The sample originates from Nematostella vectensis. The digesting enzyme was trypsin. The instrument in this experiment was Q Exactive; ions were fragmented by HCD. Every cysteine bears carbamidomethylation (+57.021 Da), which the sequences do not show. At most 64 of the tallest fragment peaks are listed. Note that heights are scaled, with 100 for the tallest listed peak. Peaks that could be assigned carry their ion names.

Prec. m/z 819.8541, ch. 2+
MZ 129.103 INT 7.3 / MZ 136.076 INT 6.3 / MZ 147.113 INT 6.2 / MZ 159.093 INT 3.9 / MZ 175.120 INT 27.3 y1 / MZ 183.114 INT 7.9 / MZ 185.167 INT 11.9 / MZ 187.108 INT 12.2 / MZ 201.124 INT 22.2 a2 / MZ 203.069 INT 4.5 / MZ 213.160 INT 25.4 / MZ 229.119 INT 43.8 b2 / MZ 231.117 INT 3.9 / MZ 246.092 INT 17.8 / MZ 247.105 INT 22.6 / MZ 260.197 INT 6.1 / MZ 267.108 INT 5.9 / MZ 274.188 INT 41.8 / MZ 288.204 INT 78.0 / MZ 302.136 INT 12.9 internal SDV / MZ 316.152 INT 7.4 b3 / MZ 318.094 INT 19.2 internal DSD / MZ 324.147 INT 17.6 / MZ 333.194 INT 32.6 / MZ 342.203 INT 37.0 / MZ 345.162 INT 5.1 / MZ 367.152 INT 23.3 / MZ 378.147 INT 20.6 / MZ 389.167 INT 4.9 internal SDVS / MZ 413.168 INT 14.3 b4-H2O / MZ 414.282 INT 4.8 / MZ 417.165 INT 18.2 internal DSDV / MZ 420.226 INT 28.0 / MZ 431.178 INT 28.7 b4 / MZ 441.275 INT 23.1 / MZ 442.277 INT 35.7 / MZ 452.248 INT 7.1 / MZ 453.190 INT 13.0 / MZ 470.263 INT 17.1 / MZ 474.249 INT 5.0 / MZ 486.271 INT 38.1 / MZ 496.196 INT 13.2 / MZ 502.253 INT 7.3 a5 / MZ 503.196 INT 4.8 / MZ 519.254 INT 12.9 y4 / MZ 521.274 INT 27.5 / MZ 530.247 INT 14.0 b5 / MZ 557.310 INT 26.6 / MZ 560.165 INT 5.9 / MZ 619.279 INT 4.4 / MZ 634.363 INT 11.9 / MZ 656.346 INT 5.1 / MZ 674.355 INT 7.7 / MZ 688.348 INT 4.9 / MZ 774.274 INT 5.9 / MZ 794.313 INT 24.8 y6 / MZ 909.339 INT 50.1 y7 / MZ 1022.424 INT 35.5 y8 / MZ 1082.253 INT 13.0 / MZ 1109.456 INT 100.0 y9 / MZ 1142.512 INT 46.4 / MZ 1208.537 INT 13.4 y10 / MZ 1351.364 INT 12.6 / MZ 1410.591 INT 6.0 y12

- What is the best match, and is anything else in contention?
    LDSDVSLDCDTNER, 0.99

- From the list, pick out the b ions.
  b2, b3, b4 and b5.